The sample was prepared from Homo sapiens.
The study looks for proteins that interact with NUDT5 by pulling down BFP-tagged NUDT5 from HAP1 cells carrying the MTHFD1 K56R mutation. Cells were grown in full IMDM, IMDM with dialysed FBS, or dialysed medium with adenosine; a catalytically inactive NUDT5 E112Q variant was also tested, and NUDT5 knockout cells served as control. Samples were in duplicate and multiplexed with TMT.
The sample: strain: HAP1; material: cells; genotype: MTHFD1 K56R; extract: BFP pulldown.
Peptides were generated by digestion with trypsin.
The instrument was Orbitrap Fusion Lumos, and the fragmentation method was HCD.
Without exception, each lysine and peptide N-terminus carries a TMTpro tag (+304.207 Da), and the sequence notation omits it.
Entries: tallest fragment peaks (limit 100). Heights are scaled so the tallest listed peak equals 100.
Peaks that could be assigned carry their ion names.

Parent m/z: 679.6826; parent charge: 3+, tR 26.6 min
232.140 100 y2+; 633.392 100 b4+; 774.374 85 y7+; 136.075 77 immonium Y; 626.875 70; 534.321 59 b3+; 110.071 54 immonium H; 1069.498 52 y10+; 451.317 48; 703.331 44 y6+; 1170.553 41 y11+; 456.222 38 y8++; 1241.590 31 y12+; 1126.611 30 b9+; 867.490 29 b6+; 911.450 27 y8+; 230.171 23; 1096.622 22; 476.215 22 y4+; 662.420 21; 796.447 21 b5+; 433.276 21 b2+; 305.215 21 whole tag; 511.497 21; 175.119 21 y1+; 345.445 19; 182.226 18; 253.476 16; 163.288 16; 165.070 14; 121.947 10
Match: GATVYATGTHAQVEDGR
Confidence in the match: 99%
Formula: C80[13C]7H138N24[15N]2O30
Mass error: +0.6 ppm
Matched intensity: 75%
Bonds covered: 12 of 16
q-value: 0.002
Protein match: Pyrroline-5-carboxylate reductase 1, mitochondrial (PYCR1, P32322)
Taxon: Homo sapiens